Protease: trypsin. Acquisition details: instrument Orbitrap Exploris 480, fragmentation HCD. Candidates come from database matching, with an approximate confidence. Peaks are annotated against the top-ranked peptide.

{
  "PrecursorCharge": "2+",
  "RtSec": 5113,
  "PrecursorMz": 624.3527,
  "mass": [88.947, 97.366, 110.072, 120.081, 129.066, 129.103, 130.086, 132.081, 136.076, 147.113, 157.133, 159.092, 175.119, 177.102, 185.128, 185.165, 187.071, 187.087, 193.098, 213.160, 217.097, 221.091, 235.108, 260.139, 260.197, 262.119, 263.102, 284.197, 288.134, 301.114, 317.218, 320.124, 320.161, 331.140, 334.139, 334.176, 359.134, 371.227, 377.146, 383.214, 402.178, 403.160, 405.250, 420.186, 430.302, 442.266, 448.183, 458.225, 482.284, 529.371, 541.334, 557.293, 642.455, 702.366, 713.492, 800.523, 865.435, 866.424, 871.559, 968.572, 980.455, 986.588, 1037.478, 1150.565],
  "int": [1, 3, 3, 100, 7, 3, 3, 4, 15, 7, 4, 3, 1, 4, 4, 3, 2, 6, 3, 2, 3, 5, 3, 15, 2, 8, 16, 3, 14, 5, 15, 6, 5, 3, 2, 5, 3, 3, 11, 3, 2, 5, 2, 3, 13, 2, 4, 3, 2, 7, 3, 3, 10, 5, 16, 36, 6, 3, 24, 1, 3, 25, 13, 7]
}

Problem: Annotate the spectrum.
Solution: {"147.11": "y1", "260.20": "y2", "317.22": "y3", "430.30": "y4", "529.37": "y5", "642.46": "y6", "713.49": "y7", "800.52": "y8", "871.56": "y9", "986.59": "y10", "262.12": "b3", "377.15": "b4", "448.18": "b5", "129.10": "y1-18", "130.09": "y1-17", "968.57": "y10-18", "359.13": "b4-18", "420.19": "a5", "157.13": "AL-28 internal", "185.13": "AL internal", "185.17": "LV-28 internal", "187.07": "DA internal", "213.16": "LV internal", "235.11": "FD-28 internal", "263.10": "FD internal", "284.20": "ALV internal", "320.12": "GFD internal", "334.14": "FDA internal", "371.23": "SALV internal", "120.08": "Imm-F"}

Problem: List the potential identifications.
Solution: GGFDASALVLGLK
P(correct): 0.99

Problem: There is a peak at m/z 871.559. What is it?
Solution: m/z 871.559, ion y9, the last 9 residues (ASALVLGLK), charge 1+.

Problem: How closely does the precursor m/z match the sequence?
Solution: The theoretical value, m/z 624.3533, yields a relative error of -1.0 ppm.

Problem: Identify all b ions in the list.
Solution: b3, b4 and b5.